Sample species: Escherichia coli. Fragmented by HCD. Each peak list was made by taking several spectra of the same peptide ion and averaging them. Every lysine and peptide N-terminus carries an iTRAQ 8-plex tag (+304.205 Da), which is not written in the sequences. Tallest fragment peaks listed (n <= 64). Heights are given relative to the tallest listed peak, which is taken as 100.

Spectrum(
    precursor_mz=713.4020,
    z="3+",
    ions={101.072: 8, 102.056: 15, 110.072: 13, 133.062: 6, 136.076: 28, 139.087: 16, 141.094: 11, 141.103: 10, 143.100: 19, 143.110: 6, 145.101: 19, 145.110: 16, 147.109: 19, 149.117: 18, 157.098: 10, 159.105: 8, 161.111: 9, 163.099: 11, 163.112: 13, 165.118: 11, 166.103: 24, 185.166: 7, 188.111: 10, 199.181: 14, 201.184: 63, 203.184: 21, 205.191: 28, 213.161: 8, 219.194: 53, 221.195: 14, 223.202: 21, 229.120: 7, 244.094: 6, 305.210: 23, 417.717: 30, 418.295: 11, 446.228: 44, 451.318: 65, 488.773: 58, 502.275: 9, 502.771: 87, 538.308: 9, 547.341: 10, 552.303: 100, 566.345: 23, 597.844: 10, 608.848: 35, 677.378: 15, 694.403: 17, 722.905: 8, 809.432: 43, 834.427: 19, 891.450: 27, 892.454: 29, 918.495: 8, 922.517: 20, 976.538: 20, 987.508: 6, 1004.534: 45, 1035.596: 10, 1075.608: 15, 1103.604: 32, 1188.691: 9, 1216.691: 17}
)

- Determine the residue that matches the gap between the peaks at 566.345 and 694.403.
  Gap 128.058: glutamine (Q), residue mass 128.059.

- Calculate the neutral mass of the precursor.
  A neutral mass of 2137.184 Da follows from (m/z − 1.00728) × 3.

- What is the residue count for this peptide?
  It contains 13 residues.

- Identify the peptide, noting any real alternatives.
  REEDGIVLIDQDK
Match probability: 0.99

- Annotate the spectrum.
  451.318	y1
566.345	y2
694.403	y3
809.432	y4
922.517	y5
1035.596	y6
834.427	b4
417.717	b4^2
891.450	b5
446.228	b5^2
1004.534	b6
502.771	b6^2
1103.604	b7
552.303	b7^2
1216.691	b8
608.848	b8^2
722.905	b10^2
677.378	y3-NH3
987.508	b6-NH3
976.538	a6
1075.608	a7
1188.691	a8
185.166	internal IV-CO
213.161	internal IV
229.120	internal ID
244.094	internal DQ
101.072	imm Q
102.056	imm E
305.210	whole tag
892.454	b5 M+1

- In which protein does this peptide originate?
  Respiratory nitrate reductase 2 beta chain (narY, P19318), residues 203 to 215 (shared; other genes: 1).

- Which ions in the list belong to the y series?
  y1, y2, y3, y4, y5 and y6.